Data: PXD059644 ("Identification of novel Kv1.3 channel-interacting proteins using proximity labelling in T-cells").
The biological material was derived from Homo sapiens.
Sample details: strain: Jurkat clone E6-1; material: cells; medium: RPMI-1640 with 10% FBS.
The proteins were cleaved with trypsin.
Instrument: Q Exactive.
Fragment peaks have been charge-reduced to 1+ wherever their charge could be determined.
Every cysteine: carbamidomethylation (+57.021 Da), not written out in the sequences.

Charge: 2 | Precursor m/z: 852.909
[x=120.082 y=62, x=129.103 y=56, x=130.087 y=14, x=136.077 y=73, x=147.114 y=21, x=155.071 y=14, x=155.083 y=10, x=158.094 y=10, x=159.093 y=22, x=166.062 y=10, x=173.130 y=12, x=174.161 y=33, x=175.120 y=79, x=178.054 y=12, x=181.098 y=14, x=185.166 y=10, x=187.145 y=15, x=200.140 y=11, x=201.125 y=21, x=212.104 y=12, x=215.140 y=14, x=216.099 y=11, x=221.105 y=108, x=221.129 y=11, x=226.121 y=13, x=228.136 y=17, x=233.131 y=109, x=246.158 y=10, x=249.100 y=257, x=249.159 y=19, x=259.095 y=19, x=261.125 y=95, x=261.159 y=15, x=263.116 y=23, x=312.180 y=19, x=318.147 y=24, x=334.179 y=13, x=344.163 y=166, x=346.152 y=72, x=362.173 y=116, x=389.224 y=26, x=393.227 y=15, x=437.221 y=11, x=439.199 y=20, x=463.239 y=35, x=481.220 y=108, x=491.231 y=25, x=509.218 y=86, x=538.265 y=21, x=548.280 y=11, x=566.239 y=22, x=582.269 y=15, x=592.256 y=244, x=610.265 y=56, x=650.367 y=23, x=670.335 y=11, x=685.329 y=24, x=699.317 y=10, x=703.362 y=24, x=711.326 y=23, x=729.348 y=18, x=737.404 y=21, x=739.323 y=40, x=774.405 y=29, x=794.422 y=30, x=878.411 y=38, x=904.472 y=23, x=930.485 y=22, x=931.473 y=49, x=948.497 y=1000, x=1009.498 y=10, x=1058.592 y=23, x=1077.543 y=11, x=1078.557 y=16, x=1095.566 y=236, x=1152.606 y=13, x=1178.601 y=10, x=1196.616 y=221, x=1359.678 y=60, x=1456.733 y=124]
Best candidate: [-17.0265]-QHPYTFPGGSGTVFAR 99%
Formula: C79H109N21O22; Calculated mass: 1703.8056 Da; Bonds covered: 11 of 15; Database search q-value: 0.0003; Organism: Homo sapiens; Observed mass: 1703.803 Da
Peak identities:
y10 948.497
b2 249.100
b5-H2O 592.256
y11 1095.566
y12 1196.616
internal PYT-H2O 344.163
y14 1456.733
internal PYT 362.173
internal PY-CO 233.131
a4 481.220
a2 221.105
internal PY 261.125
b4 509.218
y1 175.120
Y immonium 136.077
b3 346.152
F immonium 120.082
y13 1359.678
b5 610.265
y10-NH3 931.473
b6-H2O 739.323
y8 794.422
y6 650.367
y10-H2O 930.485
internal TV 201.125
y7 737.404
y3 393.227
a5 582.269
internal TV-CO 173.130
internal PGG 212.104
internal PG 155.083
y12-H2O 1178.601
y2 246.158
y1-NH3 158.094